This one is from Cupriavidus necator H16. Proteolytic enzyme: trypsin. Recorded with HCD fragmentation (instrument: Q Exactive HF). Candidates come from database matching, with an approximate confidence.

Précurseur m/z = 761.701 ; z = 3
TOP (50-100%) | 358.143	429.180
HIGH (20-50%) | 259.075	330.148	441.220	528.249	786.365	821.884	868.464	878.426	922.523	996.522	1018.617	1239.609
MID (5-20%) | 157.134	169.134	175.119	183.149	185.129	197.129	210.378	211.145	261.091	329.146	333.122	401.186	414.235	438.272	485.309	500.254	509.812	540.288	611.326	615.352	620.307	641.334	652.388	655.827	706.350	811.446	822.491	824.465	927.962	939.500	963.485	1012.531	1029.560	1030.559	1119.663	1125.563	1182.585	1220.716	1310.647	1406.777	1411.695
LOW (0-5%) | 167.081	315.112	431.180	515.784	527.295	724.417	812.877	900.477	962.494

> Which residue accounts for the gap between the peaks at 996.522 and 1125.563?
Gap 129.041: glutamate (E), residue mass 129.043.

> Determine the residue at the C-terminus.
Arginine [R].

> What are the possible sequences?
* (pyro)-QM(ox)VAVIAC(cam)TAGGEGAGSLAVHER (0.99)

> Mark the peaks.
157.13: internal IA-CO, 175.12: y1+, 185.13: internal IA, 259.08: b2+, 315.11: internal AC(cam)T-H2O, 330.15: a3+, 333.12: internal AC(cam)T, 358.14: b3+, 401.19: a4+, 429.18: b4+, 441.22: y3+, 500.25: a5+, 528.25: b5+, 540.29: y4+, 611.33: y5+, 620.31: y13++, 641.33: b6+, 655.83: y14++, 706.35: y15++, 724.42: y6+, 786.37: y16++, 811.45: y7+, 812.88: y17-H2O++, 821.88: y17++, 868.46: y8+, 878.43: y18++, 927.96: y19++, 939.50: y9+, 963.49: y20++, 996.52: y10+, 1125.56: y11+, 1182.59: y12+, 1239.61: y13+, 1310.65: y14+, 1411.70: y15+

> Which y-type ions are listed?
y1, y3, y4, y5, y6, y7, y8, y9, y10, y11, y12, y13, y14, y15, y16, y17, y18, y19 and y20.